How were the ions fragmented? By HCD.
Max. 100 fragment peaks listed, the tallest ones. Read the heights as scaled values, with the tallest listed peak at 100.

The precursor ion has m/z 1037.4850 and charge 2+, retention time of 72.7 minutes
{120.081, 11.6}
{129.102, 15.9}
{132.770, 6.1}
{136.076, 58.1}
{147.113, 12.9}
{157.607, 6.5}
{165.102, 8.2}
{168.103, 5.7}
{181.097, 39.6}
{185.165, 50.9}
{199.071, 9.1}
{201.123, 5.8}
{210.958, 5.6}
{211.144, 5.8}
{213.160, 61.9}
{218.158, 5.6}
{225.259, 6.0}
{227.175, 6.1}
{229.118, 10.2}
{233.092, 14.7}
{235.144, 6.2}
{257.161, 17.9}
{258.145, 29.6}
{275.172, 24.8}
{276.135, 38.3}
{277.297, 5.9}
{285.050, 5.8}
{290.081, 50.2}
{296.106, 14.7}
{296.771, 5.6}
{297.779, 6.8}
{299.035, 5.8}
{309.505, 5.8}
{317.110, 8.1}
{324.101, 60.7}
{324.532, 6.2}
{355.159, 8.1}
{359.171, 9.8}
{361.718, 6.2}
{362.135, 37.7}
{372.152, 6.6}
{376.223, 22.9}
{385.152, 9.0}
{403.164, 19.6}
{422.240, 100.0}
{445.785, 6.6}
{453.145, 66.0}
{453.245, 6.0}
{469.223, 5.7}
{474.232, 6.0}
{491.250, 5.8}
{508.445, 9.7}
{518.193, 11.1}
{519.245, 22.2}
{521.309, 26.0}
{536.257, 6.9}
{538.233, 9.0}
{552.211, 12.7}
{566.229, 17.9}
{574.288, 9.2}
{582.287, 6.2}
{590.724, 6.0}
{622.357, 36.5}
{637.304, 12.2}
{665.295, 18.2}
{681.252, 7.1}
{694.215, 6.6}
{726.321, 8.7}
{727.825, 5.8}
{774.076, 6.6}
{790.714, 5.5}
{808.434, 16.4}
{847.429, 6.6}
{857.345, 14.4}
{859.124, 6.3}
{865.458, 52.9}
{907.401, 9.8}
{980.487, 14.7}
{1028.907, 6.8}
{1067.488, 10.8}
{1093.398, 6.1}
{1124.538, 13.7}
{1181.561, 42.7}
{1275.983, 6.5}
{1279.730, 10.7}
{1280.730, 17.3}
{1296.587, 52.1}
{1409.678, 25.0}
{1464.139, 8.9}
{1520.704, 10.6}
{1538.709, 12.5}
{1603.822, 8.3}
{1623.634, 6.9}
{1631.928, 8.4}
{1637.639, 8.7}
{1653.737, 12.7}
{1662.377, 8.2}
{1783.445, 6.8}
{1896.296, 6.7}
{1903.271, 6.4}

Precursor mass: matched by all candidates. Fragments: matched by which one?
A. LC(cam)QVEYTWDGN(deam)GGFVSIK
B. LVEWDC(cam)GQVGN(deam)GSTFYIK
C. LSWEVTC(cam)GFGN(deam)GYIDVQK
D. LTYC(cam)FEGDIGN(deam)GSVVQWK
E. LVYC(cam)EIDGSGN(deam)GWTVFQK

The answer is LVYC(cam)EIDGSGN(deam)GWTVFQK, option E.

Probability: 99%
Fragment ions: 120.08: imm. F, 129.10: y1-H2O, 136.08: imm. Y, 147.11: y1, 185.17: a2, 201.12: TV internal, 213.16: b2, 229.12: ID internal, 257.16: y2-H2O, 258.15: y2-NH3, 275.17: y2, 276.14: FQ internal, 290.08: C(cam)E internal, 296.11: YC(cam)-CO internal, 317.11: DGSG internal, 324.10: YC(cam) internal, 376.22: b3, 385.15: C(cam)EI-H2O internal, 403.16: C(cam)EI internal, 422.24: y3, 453.15: YC(cam)E internal, 518.19: C(cam)EID internal, 521.31: y4, 536.26: b4, 552.21: VYC(cam)E internal, 566.23: YC(cam)EI internal, 622.36: y5, 637.30: a5, 665.30: b5, 808.43: y6, 865.46: y7, 980.49: y8, 1124.54: y10, 1181.56: y11, 1296.59: y12, 1409.68: y13, 1520.70: y14-H2O, 1538.71: y14